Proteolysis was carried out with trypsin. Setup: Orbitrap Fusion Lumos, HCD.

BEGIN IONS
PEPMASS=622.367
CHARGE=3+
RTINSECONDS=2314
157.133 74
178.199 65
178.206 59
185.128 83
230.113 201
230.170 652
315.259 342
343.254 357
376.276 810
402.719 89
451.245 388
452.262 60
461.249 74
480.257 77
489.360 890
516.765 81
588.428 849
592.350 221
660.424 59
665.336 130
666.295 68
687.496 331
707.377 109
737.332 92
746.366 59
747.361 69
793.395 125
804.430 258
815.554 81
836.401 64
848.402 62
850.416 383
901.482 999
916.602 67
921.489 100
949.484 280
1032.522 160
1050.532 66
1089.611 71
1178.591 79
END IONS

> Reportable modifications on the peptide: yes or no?
Yes. The peptide carries the following: a TMT 6/10/11-plex tag on K16.

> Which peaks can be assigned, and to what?
a2 (157.133) | b2 (185.128) | TQ internal (230.113) | intact tag (230.170) | y1 (376.276) | a5 (452.262) | b5 (480.257) | y2 (489.360) | b11-H2O^2+ (516.765) | y3 (588.428) | b7 (665.336) | y4 (687.496) | b8 (793.395) | y5 (815.554) | b9 (850.416) | y6 (916.602) | a10 (921.489) | b10 (949.484) | b11-H2O (1032.522) | b11 (1050.532) | b12 (1178.591)

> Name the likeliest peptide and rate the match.
IATGHGQQGVTQVVLK[TMT6plex] (confidence 0.99)

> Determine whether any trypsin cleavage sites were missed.
There are none.

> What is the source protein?
Host cell factor 1 (Hcfc1, Q61191), residues 821 to 836.